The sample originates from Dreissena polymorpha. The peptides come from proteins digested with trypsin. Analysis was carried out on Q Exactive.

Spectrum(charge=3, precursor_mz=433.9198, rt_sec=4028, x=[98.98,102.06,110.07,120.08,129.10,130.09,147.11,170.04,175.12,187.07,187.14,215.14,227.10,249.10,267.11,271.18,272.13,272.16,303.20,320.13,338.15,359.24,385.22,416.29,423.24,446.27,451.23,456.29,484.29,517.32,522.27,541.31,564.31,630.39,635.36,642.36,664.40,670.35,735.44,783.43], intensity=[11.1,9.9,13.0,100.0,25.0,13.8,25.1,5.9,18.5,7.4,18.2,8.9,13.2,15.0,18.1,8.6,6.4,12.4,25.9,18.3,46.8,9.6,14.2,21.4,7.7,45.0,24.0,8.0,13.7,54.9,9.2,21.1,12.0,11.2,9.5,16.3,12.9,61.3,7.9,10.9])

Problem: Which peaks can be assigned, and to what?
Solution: y1+ +R (175.12); y3+ +AI (359.24); y4+ +S (446.27); y5+ +A (517.32); y6+ +L (630.39); b2+ +RD (272.13); b3+ +L (385.22); b4+ +V (484.29); b5+ +G (541.31); b6+ +E (670.35); b7+ +L (783.43); y2-NH3+ (271.18); a4+ (456.29); a6+ (642.36); int. LAS (272.16); Imm-E (102.06)

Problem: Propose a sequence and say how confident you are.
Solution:
* RDLVGELASAIR (confident)
Likely co-fragmented peptide: EHALLAFTLGVK, 3+, precursor 433.59. Ions: y1+ (147.11); b2+ (267.11); y3+ (303.20); b3+ (338.15); y4+ (416.29); b4+ (451.23); b5+ (564.31); y6+ (664.40); y7+ (735.44)